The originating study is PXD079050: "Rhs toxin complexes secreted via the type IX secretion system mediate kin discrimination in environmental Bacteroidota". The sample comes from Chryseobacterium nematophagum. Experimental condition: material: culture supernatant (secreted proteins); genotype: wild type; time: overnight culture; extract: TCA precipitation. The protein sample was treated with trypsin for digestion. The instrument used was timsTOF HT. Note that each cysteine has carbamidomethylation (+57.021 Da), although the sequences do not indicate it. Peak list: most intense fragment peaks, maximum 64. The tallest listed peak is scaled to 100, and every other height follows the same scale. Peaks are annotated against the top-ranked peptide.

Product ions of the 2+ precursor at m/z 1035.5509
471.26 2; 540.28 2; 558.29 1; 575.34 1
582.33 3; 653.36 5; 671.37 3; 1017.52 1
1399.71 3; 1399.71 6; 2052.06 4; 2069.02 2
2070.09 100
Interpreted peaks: 575.34 [y5] | 1017.52 [y9] | 1399.71 [y13] | 471.26 [b5] | 558.29 [b6 +S] | 671.37 [b7 +I] | 540.28 [b6-18] | 653.36 [b7-18] | 2070.09 [precursor]
Best hit: TGQLASIPIGDN[Deamidated]GRNSIEVK - low; TGQLASIPIGDNGRN[Deamidated]SIEVK - very low
Precursor neutral mass: 2069.087 Da